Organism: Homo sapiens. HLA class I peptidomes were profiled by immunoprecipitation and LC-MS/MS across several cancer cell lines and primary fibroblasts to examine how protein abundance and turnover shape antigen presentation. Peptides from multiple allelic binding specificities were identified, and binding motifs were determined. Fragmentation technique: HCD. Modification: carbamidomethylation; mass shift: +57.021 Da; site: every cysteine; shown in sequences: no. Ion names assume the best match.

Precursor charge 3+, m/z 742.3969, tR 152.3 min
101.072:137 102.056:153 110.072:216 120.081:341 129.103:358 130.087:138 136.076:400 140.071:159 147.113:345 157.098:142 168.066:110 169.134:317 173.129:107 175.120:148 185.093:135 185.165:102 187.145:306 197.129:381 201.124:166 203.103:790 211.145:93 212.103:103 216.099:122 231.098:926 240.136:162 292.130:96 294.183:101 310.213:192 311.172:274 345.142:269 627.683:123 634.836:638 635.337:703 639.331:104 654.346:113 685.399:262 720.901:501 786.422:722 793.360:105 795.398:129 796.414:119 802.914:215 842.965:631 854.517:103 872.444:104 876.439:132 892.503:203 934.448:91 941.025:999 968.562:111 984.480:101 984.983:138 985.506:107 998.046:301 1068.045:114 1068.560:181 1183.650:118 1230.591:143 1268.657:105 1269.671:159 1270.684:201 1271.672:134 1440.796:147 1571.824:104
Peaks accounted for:
- 941.025: y18++
- 231.098: b2
- 203.103: a2
- 786.422: y15++
- 842.965: y16++
- 720.901: y14++
- 197.129: int PV
- 129.103: y1-H2O
- 147.113: y1
- 169.134: int PV-CO
- 998.046: y19++
- 311.172: int NPV
- 345.142: b3
- 892.503: y17++
- 1270.684: y12
- 310.213: int PVI
- 201.124: int LS
- 102.056: E immonium
- 1440.796: y14
- 130.087: y1-NH3
- 101.072: Q immonium
- 627.683: y18+++
- 216.099: int SQ
- 1183.650: y11
- 654.346: b6
- 968.562: y9
- 173.129: int LS-CO
- 1571.824: y15
- 212.103: int NP
- 854.517: y8
Possible identities:
1. TENPVIMGLSSQNGQLRGPVK	99%
Modifications: none
Elemental formula: C94H161N29O31S
Theoretical neutral mass: 2224.1634 Da
Mass error: +2.5 ppm
Explained intensity: 59%
Bonds covered: 11 of 20
Observed mass: 2224.169 Da